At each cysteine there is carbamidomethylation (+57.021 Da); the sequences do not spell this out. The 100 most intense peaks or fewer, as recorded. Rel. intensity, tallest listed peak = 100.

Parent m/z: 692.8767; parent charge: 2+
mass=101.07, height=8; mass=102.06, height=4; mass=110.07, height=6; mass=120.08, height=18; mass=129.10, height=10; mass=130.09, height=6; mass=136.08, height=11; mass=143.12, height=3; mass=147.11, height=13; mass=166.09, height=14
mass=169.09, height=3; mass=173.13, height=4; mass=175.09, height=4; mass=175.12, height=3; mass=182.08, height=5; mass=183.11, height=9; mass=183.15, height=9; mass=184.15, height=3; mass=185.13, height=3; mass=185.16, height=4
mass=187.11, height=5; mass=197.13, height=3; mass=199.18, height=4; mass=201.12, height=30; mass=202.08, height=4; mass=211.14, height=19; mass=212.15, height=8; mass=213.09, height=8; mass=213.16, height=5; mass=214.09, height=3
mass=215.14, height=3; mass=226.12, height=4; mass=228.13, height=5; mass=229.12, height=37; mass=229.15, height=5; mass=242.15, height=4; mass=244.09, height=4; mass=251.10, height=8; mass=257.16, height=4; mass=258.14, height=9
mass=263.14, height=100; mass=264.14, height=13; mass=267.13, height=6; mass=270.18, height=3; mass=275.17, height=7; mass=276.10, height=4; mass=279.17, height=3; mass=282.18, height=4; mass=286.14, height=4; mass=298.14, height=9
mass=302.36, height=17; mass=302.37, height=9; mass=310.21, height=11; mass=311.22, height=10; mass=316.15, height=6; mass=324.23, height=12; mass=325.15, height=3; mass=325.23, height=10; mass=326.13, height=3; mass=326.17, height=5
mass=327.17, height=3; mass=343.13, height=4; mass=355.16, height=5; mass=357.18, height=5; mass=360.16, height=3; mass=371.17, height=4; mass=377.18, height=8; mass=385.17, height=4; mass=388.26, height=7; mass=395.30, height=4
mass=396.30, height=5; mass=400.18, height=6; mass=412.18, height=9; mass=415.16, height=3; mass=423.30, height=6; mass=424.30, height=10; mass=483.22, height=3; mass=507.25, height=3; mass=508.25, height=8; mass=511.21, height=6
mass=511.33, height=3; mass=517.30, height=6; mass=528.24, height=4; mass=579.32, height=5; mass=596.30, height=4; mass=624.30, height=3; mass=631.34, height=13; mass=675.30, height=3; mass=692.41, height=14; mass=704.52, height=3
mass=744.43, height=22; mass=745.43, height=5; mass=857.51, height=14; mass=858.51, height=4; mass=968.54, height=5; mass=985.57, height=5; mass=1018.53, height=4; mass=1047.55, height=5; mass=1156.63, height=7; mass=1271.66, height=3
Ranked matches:
#1 LDGNQLLNEIQK 0.99
Modifications: none; Molecular formula: C59H101N17O21; Monoisotopic mass: 1383.7358 Da; Precursor error: +2.2 ppm; Explained intensity: 32%; Bonds covered: 11 of 11; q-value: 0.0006; Neutral mass: 1383.739 Da
Fragment ions:
mz,ion
101.07,imm Q
102.06,imm E
129.10,y1-H2O
130.09,y1-NH3
147.11,y1
201.12,a2
229.12,b2
257.16,y2-H2O
258.14,a3
275.17,y2
286.14,b3
357.18,internal-LNE
388.26,y3
400.18,b4
415.16,internal-DGNQ
511.21,b5-NH3
517.30,y4
528.24,b5
624.30,b6-NH3
631.34,y5
744.43,y6
745.43,y6 isotope
857.51,y7
858.51,y7 isotope
968.54,y8-NH3
985.57,y8
1156.63,y10
1271.66,y11

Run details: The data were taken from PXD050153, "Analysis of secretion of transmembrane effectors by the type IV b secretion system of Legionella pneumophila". Species sampled: Legionella pneumophila. Digest: trypsin. These are HCD spectra acquired on Q Exactive.